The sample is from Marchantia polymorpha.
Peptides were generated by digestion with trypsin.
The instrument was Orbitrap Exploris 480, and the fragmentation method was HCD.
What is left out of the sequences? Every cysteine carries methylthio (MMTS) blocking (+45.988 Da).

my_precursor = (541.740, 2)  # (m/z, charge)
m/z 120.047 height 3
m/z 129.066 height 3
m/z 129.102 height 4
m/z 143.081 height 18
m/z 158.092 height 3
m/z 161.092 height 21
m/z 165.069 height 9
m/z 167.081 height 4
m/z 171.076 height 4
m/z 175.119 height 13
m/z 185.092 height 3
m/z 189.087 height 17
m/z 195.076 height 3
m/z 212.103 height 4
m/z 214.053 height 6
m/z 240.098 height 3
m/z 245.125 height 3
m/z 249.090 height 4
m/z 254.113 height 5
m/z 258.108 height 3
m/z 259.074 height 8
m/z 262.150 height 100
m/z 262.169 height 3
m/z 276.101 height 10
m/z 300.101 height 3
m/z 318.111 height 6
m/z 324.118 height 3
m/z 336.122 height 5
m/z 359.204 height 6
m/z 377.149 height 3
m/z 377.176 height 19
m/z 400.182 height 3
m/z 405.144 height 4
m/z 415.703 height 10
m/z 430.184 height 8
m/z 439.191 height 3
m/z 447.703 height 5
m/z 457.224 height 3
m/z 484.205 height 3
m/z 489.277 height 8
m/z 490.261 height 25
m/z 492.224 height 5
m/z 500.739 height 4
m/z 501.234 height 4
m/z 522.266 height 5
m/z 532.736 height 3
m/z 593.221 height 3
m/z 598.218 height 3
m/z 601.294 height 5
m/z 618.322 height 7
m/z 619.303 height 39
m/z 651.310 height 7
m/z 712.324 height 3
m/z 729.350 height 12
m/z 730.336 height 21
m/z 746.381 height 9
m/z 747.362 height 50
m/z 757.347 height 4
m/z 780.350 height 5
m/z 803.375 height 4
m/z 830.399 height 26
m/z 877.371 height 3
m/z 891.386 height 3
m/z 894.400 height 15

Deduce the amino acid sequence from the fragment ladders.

The precursor's neutral mass is 1081.465 Da, given m/z 541.740 and charge 2+.

For the y series, read from the C-terminus and start from water plus a proton (19.018):
y1 175.119: +156.101 = R
y2 262.150: +87.031 = S
y3 359.204: +97.054 = P
y4 522.266: +163.062 = Y
y5 651.310: +129.044 = E
y6 780.350: +129.040 = E
Remainder from the last y ion to MH+: 302.12 = a gap (residues unknown)

Together the steps give (302.12 Da)EEYPSR, with each open stretch written as its mass.

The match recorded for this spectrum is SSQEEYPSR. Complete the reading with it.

302.12 Da is SSQ, whose residues add up to 302.123.
The peptide's calculated mass is 1081.468 Da.

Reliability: confident, 99%
What each peak is: 262.150 -> y2+, 175.119 -> y1+, 651.310 -> y5+, 359.204 -> y3+, 780.350 -> y6+, 522.266 -> y4+, 245.125 -> y2-NH3+, 532.736 -> precursor-H2O++, 158.092 -> y1-NH3+, 891.386 -> y7-NH3+